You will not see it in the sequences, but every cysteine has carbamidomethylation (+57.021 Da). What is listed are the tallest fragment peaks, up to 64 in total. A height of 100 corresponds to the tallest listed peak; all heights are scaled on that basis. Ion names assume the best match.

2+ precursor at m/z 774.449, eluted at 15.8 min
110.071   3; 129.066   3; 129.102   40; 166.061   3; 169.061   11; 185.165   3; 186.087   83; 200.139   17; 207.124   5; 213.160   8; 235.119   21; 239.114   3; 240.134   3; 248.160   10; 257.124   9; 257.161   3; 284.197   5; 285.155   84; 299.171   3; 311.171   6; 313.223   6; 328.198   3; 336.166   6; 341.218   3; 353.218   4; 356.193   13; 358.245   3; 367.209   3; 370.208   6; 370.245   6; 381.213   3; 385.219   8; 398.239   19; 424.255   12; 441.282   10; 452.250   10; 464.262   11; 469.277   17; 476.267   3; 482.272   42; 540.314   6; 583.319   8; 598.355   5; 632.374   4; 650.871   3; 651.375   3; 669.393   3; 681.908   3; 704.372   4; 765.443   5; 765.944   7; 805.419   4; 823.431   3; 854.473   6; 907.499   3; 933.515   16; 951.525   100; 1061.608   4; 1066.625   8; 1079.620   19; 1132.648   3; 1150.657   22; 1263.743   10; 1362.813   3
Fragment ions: 248.160 y2, 385.219 y3, 482.272 y4, 583.319 y5, 854.473 y8, 951.525 y9, 476.267 y9^2, 1079.620 y10, 540.314 y10^2, 1150.657 y11, 1263.743 y12, 632.374 y12^2, 1362.813 y13, 681.908 y13^2, 186.087 b2, 285.155 b3, 398.239 b4, 469.277 b5, 1066.625 b11, 650.871 b13^2, 129.102 y1-18, 367.209 y3-18, 464.262 y4-18, 933.515 y9-18, 1061.608 y10-18, 1132.648 y11-18, 169.061 b2-17, 381.213 b4-17, 452.250 b5-17, 257.161 a3, 370.245 a4, 441.282 a5, 765.443 parent-18^2, 185.165 internal VL-28, 200.139 internal AK, 207.124 internal PH-28, 213.160 internal VL, 235.119 internal PH, 239.114 internal HT, 284.197 internal VLA, 313.223 internal LAK, 336.166 internal TPH, 341.218 internal QVL, 110.071 H immonium, 651.375 b13^2+i, 765.944 parent-18^2+i
Assignment: GQVLAKPGTITPHTK, 0.99
Calculated mass: 1546.8831 Da; Explained intensity: 88%; Cleavages seen: 10 of 14; Protein: Elongation factor Tu (tuf, A0A1H3D2Z4); Taxon: Tepidimicrobium xylanilyticum; Observed mass: 1546.883 Da

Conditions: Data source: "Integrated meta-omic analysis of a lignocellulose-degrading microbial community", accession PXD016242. The sample: organism: SEM1b microbial consortium (Ruminiclostridium thermocellum, Coprothermobacter proteolyticus, Methanothermobacter thermautotrophicus and others); material: cells from culture; medium: spruce cellulose medium; time: 23 h. Proteolysis: trypsin. Spectra were acquired by HCD fragmentation; the instrument was Q Exactive.